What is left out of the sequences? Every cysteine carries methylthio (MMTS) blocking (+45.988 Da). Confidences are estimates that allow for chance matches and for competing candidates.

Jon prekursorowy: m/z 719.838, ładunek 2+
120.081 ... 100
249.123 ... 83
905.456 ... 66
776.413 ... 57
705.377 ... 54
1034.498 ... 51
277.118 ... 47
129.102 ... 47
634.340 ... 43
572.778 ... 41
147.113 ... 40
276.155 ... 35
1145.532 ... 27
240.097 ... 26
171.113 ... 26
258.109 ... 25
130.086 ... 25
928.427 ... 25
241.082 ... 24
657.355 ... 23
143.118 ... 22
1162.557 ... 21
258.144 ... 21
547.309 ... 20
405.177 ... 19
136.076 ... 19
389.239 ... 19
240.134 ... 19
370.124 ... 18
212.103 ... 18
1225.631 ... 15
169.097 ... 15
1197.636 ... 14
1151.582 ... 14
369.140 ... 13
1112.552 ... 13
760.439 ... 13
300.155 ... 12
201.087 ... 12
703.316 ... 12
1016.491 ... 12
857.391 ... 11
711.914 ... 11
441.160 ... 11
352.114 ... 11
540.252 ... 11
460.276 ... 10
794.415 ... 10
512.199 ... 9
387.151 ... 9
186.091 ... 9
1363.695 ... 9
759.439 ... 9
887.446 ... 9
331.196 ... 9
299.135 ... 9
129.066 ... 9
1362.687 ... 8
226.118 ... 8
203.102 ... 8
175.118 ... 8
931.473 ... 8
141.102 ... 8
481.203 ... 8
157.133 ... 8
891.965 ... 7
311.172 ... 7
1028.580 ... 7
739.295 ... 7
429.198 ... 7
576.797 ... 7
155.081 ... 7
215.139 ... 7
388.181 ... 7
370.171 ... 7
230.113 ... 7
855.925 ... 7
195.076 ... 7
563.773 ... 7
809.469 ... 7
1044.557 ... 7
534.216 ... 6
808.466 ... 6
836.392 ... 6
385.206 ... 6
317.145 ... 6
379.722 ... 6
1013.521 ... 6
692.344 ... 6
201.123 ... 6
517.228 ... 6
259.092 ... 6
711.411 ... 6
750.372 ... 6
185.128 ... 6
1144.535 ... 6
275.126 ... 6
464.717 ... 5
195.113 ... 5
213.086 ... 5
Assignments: {"y1+ +K": 147.113, "y2+ +E": 276.155, "y3+ +I": 389.239, "y4+ +A": 460.276, "y5+ +S": 547.309, "y6+ +S": 634.340, "y7+ +A": 705.377, "y8+ +A": 776.413, "y9+ +E": 905.456, "y10+ +E": 1034.498, "y11+ +Q": 1162.557, "b2+ +FE": 277.118, "b3+ +Q": 405.177, "b4+ +E": 534.216, "y1-H2O+": 129.102, "y1-NH3+": 130.086, "y2-H2O+": 258.144, "y9-H2O+": 887.446, "y10-H2O+": 1016.491, "y11-H2O++": 572.778, "a2+": 249.123, "int. AI-CO": 157.133, "int. AI": 185.128, "int. EA": 201.087, "int. AAS-H2O": 212.103, "int. AAS": 230.113, "int. EQ-H2O": 240.097, "int. EE-H2O": 241.082, "int. EQ": 258.109, "int. EE": 259.092, "int. AASS": 317.145, "int. EQE-H2O": 369.140, "int. EQE": 387.151, "F immonium": 120.081}
Plausible peptides: {"FEQEEAASSAIEK": "99%"}
Modifications: none
Chemical formula: C61H95N15O25
Monoisotopic mass: 1437.6624 Da
Bond coverage: 11 of 12
Observed mass: 1437.661 Da

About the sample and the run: Organism(s): Marchantia polymorpha. Digestion enzyme: trypsin. The instrument was Orbitrap Exploris 480, and the fragmentation method was HCD.